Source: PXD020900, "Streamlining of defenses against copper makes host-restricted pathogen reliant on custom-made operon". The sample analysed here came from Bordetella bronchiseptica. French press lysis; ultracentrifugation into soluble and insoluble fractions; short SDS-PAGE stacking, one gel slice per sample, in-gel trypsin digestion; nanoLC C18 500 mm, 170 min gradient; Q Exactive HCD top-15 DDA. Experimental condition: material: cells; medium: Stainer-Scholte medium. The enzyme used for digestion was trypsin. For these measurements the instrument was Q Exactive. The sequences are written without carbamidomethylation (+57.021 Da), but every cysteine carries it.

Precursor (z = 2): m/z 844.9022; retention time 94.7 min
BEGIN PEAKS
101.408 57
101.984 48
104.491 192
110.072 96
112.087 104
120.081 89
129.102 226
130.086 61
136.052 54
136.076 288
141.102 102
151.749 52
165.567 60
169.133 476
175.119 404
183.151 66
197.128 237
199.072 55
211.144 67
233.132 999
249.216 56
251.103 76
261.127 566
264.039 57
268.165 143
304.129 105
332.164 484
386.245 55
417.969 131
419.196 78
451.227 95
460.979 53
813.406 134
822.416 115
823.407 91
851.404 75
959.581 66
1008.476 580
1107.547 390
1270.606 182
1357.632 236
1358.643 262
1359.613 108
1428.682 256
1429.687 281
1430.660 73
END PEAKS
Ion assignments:
* 112.087 = Imm-R-NH3
* 120.081 = Imm-F
* 136.076 = Imm-Y
* 175.119 = y1+
* 197.128 = b2-CH4SO+
* 233.132 = a2+
* 251.103 = int. SY
* 261.127 = b2+
* 268.165 = b3-CH4SO+
* 332.164 = b3+
* 419.196 = b4+
* 451.227 = y3+
* 822.416 = y6+
* 1008.476 = y8+
* 1107.547 = y9+
* 1270.606 = y10+
* 1357.632 = y11+
* 1358.643 = y11+ 13C
* 1428.682 = y12+
* 1429.687 = y12+ 13C
Suggested sequence: M[Oxidation]IASYVGENKEFER [0.99]
Mods: oxidation on M1
Precursor error: +1.3 ppm
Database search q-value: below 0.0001
Order not fixed by the main ion series: M1-I2, G7-E8, N9-E11, F12-E13